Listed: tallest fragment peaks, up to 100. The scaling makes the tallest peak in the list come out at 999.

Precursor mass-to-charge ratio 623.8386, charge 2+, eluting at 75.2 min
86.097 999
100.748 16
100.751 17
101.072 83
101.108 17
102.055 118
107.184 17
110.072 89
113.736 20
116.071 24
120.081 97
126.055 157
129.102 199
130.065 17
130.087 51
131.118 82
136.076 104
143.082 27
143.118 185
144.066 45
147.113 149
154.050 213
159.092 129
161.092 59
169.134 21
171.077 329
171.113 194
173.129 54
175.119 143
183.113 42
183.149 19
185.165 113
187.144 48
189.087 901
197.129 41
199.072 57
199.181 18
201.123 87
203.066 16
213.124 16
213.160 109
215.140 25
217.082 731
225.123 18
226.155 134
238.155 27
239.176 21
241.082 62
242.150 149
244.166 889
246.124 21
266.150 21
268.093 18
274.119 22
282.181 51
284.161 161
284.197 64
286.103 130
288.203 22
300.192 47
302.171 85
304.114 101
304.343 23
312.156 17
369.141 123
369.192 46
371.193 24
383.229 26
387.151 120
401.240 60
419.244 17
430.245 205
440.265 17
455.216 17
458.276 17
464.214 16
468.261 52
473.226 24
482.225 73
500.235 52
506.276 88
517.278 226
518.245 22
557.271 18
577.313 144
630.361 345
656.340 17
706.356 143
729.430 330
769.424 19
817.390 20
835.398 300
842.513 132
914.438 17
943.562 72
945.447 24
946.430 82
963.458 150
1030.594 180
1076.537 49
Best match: SESTLVISWPK (high, 99%)
Elemental formula: C57H91N13O18 | Mass error: +1.7 ppm | Matched intensity: 65% | Cleavages seen: 9 of 10 | Precursor neutral mass: 1245.663 Da | Order not fixed by the main ion series: S1-E2
Fragment assignments: 147.11 y1, 244.17 y2, 430.25 y3, 517.28 y4, 630.36 y5, 729.43 y6, 842.51 y7, 943.56 y8, 1030.59 y9, 217.08 b2, 304.11 b3, 518.25 b5, 129.10 y1-H2O, 130.09 y1-NH3, 226.16 y2-H2O, 199.07 b2-H2O, 286.10 b3-H2O, 387.15 b4-H2O, 500.24 b5-H2O, 189.09 a2, 173.13 IS-CO internal, 183.11 IS-H2O internal, 185.17 LV-CO internal, 187.14 TL-CO internal, 197.13 TL-H2O internal, 201.12 IS internal, 213.16 LV internal, 215.14 TL internal, 246.12 SW-CO internal, 274.12 SW internal, 282.18 VIS-H2O internal, 284.16 STL-H2O internal, 300.19 VIS internal, 302.17 STL internal, 401.24 STLV internal, 86.10 immonium L/I, 101.11 immonium K, 102.06 immonium E, 159.09 immonium W

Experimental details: The enzyme used for digestion was trypsin. The instrument in this experiment was Q Exactive.